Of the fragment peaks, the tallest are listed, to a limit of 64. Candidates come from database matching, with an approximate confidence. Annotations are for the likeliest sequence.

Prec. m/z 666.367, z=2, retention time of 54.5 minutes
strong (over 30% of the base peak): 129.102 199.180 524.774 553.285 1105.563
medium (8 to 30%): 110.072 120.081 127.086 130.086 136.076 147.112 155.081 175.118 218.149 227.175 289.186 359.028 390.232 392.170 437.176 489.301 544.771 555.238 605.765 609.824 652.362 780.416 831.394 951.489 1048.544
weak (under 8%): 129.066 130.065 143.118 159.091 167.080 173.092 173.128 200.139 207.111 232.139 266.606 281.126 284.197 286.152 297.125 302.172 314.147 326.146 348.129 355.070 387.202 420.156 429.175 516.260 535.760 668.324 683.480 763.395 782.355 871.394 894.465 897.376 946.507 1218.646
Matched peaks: internal GP-CO 127.086, y1-H2O 129.102, y1-NH3 130.086, Y immonium 136.076, y1 147.112, internal GP 155.081, internal TA 173.092, a2 199.180, y2-H2O 200.139, y2 218.149, b2 227.175, b3 284.197, y3 289.186, internal GPGN 326.146, y4 390.232, y5 489.301, y10-NH3^2 516.260, y10^2 524.774, y11-NH3^2 544.771, y11^2 553.285, y12^2 609.824, y6 652.362, y7-NH3 763.395, y7 780.416, y8 894.465, y9 951.489, y10 1048.544, y11 1105.563, y12 1218.646
Suggested sequence: ILGPGNQYVTAAK
Confidence in the match: very strong
Explained intensity: 74%
Bonds covered: 12 of 12
Order not fixed by the main ion series: none

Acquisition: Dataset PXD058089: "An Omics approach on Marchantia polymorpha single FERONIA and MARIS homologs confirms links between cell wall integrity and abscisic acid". Material from Marchantia polymorpha was analysed. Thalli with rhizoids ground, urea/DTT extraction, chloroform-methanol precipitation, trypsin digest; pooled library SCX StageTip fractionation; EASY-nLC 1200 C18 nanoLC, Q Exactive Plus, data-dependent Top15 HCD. Sample conditions: run type: fraction series; material: thallus with rhizoids; pooled conditions: Tak-1, Tak-2, Mpfer-1, Mpmri-1; extract: strong cation exchange fractionation; fraction: SCX fraction 7. Peptides were produced with trypsin as the protease. MS2 spectra: HCD, acquired on Q Exactive Plus.